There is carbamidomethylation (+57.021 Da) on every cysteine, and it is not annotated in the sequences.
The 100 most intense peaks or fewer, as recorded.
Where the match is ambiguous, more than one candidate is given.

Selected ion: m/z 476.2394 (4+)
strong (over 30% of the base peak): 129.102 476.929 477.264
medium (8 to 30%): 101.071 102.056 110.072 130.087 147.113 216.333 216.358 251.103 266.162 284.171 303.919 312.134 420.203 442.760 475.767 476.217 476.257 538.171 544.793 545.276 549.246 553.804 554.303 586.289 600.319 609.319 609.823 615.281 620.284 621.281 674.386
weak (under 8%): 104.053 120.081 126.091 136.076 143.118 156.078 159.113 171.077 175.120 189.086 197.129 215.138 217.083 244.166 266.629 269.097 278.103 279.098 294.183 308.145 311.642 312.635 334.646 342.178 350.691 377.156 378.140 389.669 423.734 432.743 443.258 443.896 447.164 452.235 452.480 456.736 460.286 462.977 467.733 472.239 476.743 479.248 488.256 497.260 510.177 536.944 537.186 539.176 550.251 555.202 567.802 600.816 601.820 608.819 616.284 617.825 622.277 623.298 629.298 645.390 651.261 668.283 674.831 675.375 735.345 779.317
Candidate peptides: {"QEHCIQLESHLKDHK": "99%"}
Error: +3.7 ppm; Intensity explained: 31%; Backbone bonds with an ion: 7 of 14; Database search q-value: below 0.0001; Taxon: Mus musculus
Fragment matches: a1 = 101.071 | imm(E) = 102.056 | imm(H) = 110.072 | y1-H2O = 129.102 | y1-NH3 = 130.087 | y1 = 147.113 | y2-H2O = 266.162 | b4-H2O 2+ = 269.097 | b4 2+ = 278.103 | y2 = 284.171 | b5 2+ = 334.646 | b3-H2O = 377.156 | b3-NH3 = 378.140 | b6-H2O 2+ = 389.669 | y7-H2O 2+ = 423.734 | y7 2+ = 432.743 | y8-H2O 2+ = 488.256 | y8 2+ = 497.260 | b4-H2O = 537.186 | b4-NH3 = 538.171 | b4-NH3 iso1 = 539.176 | y9-H2O 2+ = 544.793 | y9 2+ = 553.804 | y9 2+ iso1 = 554.303 | b4 = 555.202 | y10-H2O 2+ = 608.819 | y10-NH3 2+ = 609.319 | y10-NH3 2+ iso1 = 609.823 | y10 2+ = 617.825 | b5-NH3 = 651.261 | b5 = 668.283 | b6-NH3 = 779.317

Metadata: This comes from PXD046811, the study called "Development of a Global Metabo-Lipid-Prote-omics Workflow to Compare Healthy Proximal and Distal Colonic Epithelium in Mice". The material is from Mus musculus. The sample: genotype: wild type; health: healthy. The enzyme used for digestion was trypsin. Acquisition: HCD on Q Exactive HF-X.